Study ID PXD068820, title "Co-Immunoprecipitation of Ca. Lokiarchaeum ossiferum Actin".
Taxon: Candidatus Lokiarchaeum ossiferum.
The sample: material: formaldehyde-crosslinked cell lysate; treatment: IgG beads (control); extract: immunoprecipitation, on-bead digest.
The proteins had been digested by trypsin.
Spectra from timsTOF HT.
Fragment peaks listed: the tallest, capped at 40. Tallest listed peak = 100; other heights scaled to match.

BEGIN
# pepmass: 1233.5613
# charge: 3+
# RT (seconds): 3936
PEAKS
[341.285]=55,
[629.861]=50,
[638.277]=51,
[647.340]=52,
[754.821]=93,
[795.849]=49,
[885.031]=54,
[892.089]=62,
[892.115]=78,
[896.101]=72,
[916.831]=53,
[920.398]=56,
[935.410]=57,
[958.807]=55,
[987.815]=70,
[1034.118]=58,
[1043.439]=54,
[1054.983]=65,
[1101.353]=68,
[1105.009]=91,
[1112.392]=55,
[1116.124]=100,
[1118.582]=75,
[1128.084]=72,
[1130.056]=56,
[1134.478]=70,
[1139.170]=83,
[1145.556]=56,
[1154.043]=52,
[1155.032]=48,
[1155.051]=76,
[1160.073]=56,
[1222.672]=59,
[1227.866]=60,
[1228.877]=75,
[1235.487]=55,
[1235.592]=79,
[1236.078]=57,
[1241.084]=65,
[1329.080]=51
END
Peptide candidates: unassigned
Measured neutral mass: 3697.662 Da